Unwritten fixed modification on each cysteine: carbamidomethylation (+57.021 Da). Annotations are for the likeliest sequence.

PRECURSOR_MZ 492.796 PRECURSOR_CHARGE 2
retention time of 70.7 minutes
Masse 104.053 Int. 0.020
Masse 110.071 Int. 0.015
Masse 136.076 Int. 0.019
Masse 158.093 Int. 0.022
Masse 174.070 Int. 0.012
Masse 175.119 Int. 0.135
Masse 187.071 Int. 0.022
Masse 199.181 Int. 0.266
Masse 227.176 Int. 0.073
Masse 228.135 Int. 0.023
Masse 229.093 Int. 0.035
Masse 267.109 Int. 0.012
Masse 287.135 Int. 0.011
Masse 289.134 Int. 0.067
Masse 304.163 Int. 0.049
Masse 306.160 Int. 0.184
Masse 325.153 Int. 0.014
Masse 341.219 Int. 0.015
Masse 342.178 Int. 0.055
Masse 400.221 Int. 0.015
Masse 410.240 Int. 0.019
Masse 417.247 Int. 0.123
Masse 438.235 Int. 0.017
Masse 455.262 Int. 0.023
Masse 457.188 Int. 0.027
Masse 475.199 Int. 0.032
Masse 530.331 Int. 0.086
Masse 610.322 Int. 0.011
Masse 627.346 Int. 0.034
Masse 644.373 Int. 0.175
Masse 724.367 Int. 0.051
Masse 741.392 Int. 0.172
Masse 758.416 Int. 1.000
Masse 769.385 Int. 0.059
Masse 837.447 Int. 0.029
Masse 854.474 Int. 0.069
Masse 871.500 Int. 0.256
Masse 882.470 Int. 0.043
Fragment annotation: {"y_1 +R": 175.119, "y_2 +E": 304.163, "y_3 +L": 417.247, "y_4 +L": 530.331, "y_5 +N": 644.373, "y_6 +N": 758.416, "y_7 +L": 871.500, "b_2 +LL": 227.176, "b_3 +N": 341.219, "b_4 +N": 455.262, "y_1-NH3": 158.093, "y_2-NH3": 287.135, "y_3-NH3": 400.221, "y_5-NH3": 627.346, "y_6-NH3": 741.392, "y_7-NH3": 854.474, "b_4-NH3": 438.235, "a_2": 199.181, "int(LN)": 228.135, "int(NN)": 229.093, "int(LNN)": 342.178}
Peptide candidates: {"LLNNLLER": "99%"}
Formula: C43H77N13O13 | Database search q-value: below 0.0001 | Order not shown by the fragments: none

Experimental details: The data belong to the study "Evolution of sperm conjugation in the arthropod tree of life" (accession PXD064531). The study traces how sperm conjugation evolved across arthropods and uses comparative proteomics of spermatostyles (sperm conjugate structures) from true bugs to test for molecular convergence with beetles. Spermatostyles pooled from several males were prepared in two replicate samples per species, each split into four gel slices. Sample conditions: organism: Cuerna striata; material: spermatostyles (pooled from several males); extract: SDS-PAGE gel slice, in-gel tryptic digest; fraction: gel slice 2. Proteolysis: trypsin. MS used: Orbitrap Fusion Lumos.